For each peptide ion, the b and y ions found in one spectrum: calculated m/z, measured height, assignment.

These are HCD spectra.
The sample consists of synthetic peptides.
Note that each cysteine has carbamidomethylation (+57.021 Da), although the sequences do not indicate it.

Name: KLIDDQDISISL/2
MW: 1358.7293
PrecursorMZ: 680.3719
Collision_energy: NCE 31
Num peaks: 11
132.102 251 y1
219.134 999 y2
355.270 96 b3
514.767 72 b9++
585.324 75 b5
614.825 93 b11++
713.383 81 b6
828.410 454 b7
941.494 318 b8
1028.526 682 b9
1141.610 228 b10

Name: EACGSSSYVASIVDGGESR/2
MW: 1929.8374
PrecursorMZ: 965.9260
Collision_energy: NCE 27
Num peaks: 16
262.151 131 y2
361.118 154 b3
505.237 347 y5
620.263 346 y6
719.332 444 y7
832.416 232 y8
865.886 110 y17++
919.448 509 y9
941.367 114 b9
990.485 999 y10
1089.553 606 y11
1252.617 350 y12
1339.649 233 y13
1426.681 302 y14
1513.713 82 y15
1570.734 256 y16

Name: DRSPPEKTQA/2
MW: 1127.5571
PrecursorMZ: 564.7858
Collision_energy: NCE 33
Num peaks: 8
218.114 253 y2
319.161 379 y3
456.233 471 b8++
507.272 509 y9++
520.262 651 b9++
682.315 704 b6
770.404 259 y7
810.410 999 b7

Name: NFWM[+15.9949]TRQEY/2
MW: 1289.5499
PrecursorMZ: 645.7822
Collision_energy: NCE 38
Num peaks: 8
182.081 453 y1
262.119 322 b2
439.182 35 y3
448.198 318 b3
595.283 357 y4
696.331 999 y5
843.367 666 y6
1029.446 354 y7

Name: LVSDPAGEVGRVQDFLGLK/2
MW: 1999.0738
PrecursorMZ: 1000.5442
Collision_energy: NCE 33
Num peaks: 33
147.113 93 y1
213.160 118 b2
260.197 61 y2
300.192 23 b3
317.218 192 y3
415.219 44 b4
430.302 60 y4
577.371 157 y5
616.362 20 y11++
692.398 36 y6
709.394 30 y13++
712.362 43 b14++
769.373 17 b8
793.438 999 y15++
850.952 55 y16++
868.441 22 b9
870.949 22 b17++
894.468 141 y17++
919.525 18 y8
944.002 45 y18++
1132.647 63 y10
1231.716 74 y11
1360.758 21 y12
1417.780 80 y13
1423.718 139 b14
1488.817 40 y14
1570.786 51 b15
1585.870 209 y15
1683.870 66 b16
1700.897 35 y16
1740.891 52 b17
1787.929 47 y17
1853.976 21 b18

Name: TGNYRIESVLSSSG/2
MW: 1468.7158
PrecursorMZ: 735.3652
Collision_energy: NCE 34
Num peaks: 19
159.076 48 b2
163.071 547 y2
250.103 188 y3
273.119 47 b3
337.135 86 y4
450.219 55 y5
461.225 135 b8++
510.759 85 b9++
592.284 112 b5
610.817 22 b11++
636.320 15 y7
705.368 65 b6
834.410 329 b7
921.442 485 b8
1020.511 999 b9
1034.548 27 y10
1133.595 450 b10
1220.627 187 b11
1307.659 50 b12

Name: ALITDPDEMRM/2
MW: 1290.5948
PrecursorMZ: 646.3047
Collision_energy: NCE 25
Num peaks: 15
185.128 360 b2
298.213 232 b3
306.159 28 y2
389.665 68 y6++
399.260 116 b4
437.200 61 y3
447.178 35 y7++
497.702 27 y8++
514.287 173 b5
554.244 298 y9++
566.242 34 y4
778.322 999 y6
893.349 417 y7
994.397 965 y8
1107.481 315 y9

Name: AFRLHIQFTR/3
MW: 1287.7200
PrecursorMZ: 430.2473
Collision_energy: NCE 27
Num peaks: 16
175.119 140 y1
276.167 57 y2
313.182 471 b5++
332.692 119 y5++
369.724 124 b6++
401.222 75 y6++
423.235 506 y3
433.753 191 b7++
457.764 39 y7++
507.288 26 b8++
535.815 113 y8++
551.294 986 y4
609.349 173 y9++
625.357 999 b5
664.378 274 y5
738.441 99 b6

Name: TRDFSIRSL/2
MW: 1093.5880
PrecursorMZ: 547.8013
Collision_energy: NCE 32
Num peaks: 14
132.102 146 y1
219.134 318 y2
258.156 200 b2
373.183 308 b3
375.235 115 y3
438.738 568 b7++
482.254 211 b8++
488.319 93 y4
497.277 133 y8++
575.351 333 y5
607.283 293 b5
720.367 259 b6
722.420 591 y6
837.446 999 y7

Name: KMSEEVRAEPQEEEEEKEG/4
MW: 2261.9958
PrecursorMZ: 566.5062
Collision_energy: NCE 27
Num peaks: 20
205.082 30 y2
333.177 134 y3
429.212 46 b11+++
462.219 169 y4
466.237 64 b8++
472.226 85 b12+++
489.699 35 y8++
515.240 51 b13+++
530.758 999 b9++
579.285 229 b10++
591.262 272 y5
605.260 40 b5
643.314 915 b11++
702.294 131 y12++
707.835 708 b12++
720.305 399 y6
772.357 254 b13++
836.878 79 b14++
849.347 177 y7
978.390 87 y8

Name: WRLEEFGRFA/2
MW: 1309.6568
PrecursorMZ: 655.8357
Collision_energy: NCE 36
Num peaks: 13
237.123 351 y2
343.188 258 b2
450.246 60 y4
537.778 575 b8++
562.796 106 y9++
585.314 260 b4
597.314 508 y5
714.357 455 b5
726.357 304 y6
855.400 380 y7
861.425 198 b6
918.447 197 b7
968.484 999 y8